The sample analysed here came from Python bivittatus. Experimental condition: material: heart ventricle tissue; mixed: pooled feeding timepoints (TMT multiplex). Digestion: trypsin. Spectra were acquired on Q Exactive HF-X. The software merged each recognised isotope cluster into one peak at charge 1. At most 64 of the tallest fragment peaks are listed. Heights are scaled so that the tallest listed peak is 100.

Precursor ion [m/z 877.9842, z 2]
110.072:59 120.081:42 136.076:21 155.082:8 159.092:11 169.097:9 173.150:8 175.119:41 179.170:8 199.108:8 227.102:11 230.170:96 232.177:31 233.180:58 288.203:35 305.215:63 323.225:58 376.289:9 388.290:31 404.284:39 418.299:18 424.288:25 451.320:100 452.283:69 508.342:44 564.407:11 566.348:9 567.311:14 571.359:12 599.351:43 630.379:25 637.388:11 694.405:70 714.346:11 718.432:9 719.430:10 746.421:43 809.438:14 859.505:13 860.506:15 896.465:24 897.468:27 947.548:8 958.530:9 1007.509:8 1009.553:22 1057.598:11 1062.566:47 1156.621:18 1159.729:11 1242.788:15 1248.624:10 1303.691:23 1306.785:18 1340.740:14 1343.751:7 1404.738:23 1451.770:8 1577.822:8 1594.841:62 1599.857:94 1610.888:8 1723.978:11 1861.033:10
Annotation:
451.32 → y1 +K(tmtpro)
508.34 → y2 +G
637.39 → y3 +E
694.41 → y4 +G
809.44 → y5 +D
896.47 → y6 +S
1009.55 → y7 +L
1156.62 → y8 +F
1303.69 → y9 +F
452.28 → b1 +(tmtpro)-F
599.35 → b2 +F
746.42 → b3 +F
859.51 → b4 +L
424.29 → a1
571.36 → a2
718.43 → a3
120.08 → Imm-F
305.22 → cleaved tag
897.47 → y6 isotope
Peptide call: (tmtpro)-FFFLSDGEGK(tmtpro)
Confidence in the match: 0.99
Mods: a TMTpro tag on the N-terminus and a TMTpro tag on K10 | Calculated mass: 1753.9536 Da | Error: +0.1 ppm | Explained intensity: 39% | Cleavages seen: 9 of 9 | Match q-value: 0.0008 | Protein: Replication protein A 14 kDa subunit (RPA3, A0A9F2N4A6) | Protein's organism: Python bivittatus | Neutral mass: 1753.954 Da | Stretches of unproven order: none